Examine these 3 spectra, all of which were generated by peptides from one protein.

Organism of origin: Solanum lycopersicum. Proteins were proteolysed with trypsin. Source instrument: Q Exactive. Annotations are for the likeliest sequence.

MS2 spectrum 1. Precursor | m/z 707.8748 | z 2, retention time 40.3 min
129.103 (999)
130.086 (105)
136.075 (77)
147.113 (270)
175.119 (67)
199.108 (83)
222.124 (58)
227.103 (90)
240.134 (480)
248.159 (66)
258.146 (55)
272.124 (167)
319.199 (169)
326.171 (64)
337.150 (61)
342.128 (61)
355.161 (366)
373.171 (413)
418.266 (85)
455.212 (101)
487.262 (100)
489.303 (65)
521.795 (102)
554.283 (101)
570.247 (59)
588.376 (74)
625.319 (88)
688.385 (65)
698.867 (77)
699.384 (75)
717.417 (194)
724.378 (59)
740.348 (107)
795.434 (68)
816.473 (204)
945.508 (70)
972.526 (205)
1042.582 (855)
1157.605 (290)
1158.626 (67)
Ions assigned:
ion	m/z
y1-H2O	129.10
y10	1042.58
b2-H2O	240.13
b3	373.17
b3-H2O	355.16
y11	1157.61
y1	147.11
y8	816.47
y7	717.42
y3	319.20
y1-NH3	130.09
y10^2	521.80
b8-NH3^2	455.21
int. PEVEV	554.28
int. PE	227.10
int. PEVEVA	625.32
y4	418.27
int. PE-CO	199.11
parent-H2O^2	698.87
y6	588.38
y9	945.51
y2	248.16
y5	489.30
int. PEV	326.17
int. DPE	342.13
b2	258.15
Suggested sequence: EKDPEVEVAVATK
Estimated confidence: very high, 99%

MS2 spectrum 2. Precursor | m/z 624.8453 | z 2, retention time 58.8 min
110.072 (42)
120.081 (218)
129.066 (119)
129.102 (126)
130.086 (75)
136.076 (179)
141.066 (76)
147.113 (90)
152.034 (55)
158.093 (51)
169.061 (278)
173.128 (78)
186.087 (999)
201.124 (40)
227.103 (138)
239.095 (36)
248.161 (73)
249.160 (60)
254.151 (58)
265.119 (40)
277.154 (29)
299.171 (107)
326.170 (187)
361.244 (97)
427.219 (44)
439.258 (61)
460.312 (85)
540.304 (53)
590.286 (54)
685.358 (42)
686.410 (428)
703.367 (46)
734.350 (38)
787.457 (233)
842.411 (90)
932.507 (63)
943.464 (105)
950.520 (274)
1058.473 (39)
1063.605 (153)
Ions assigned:
ion	m/z
b2	186.09
y6	686.41
b2-NH3	169.06
y8	950.52
y7	787.46
int. PEV	326.17
imm Y	136.08
y9	1063.61
int. PE	227.10
y1-H2O	129.10
b3	299.17
y3	361.24
y1	147.11
y4	460.31
y1-NH3	130.09
y2	248.16
y8-H2O	932.51
int. PEVL	439.26
int. IY-CO	249.16
int. PEVLT	540.30
a2	158.09
int. TPEV	427.22
int. YT	265.12
int. IY	277.15
Suggested sequence: GQIYTPEVLTK
Estimated confidence: very high, 99%

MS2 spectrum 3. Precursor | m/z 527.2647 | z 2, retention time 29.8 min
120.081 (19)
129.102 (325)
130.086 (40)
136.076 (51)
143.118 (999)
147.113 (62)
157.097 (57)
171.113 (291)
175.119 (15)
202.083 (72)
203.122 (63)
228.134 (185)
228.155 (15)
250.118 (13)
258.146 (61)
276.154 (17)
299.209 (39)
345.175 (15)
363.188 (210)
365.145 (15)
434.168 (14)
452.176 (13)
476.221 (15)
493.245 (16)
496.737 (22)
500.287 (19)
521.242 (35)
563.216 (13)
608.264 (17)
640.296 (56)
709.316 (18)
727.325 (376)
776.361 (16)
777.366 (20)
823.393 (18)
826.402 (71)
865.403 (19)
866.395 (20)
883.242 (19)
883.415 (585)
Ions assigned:
ion	m/z
a2	143.12
y8	883.42
y6	727.33
y1-H2O	129.10
b2	171.11
y3	363.19
b3	228.13
int. SN	202.08
y7	826.40
y1	147.11
y2-H2O	258.15
int. VG	157.10
y5	640.30
imm Y	136.08
y1-NH3	130.09
y8-NH3	866.40
y8-H2O	865.40
y6-H2O	709.32
y2	276.15
int. SNY	365.15
y3-H2O	345.18
int. SNYS	452.18
Suggested sequence: AVGVSNYSEK
Estimated confidence: very high, 99%

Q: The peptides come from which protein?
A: NADP-dependent oxidoreductase domain-containing protein (LOC101252603, A0A3Q7HCH3).

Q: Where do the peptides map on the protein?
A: EKDPEVEVAVATK (125-137), AVGVSNYSEK (197-206), GQIYTPEVLTK (278-288).

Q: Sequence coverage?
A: They cover 9% of the protein, 34 of its 370 residues.